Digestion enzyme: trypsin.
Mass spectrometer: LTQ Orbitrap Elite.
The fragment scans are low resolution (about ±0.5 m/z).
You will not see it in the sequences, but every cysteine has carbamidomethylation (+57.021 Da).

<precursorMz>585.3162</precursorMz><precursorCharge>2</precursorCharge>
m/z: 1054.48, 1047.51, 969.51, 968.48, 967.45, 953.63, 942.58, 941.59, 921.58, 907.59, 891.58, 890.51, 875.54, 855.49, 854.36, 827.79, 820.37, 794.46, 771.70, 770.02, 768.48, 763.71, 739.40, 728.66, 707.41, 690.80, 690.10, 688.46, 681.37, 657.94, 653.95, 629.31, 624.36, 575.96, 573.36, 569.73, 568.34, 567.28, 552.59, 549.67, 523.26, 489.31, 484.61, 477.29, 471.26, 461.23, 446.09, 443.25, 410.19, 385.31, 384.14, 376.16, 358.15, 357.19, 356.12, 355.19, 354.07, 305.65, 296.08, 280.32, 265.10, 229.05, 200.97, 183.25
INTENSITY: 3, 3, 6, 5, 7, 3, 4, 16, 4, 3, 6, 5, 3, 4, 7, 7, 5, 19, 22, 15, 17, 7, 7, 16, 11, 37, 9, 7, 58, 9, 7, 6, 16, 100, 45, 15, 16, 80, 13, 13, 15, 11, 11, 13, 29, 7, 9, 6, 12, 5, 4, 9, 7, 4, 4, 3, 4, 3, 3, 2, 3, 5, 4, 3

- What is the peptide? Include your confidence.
  EVFLGTLNDR[Label:13C(6)] (0.99)

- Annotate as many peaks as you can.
  575.96 parent-H2O^2; 681.37 y6; 471.26 b4-H2O; 794.46 y7; 624.36 y5; 941.59 y8; 523.26 y4; 410.19 y3; 489.31 b4; 376.16 b3; 358.15 b3-H2O; 461.23 a4; 629.31 b6-H2O; 229.05 b2; 942.58 y8+i; 296.08 y2

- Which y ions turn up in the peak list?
  y2, y3, y4, y5, y6, y7 and y8.

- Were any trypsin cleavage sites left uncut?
  No site was missed.

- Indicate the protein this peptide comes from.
  UDP-glucose:glycoprotein glucosyltransferase 2 (UGGT2, Q9NYU1), residues 656 to 665.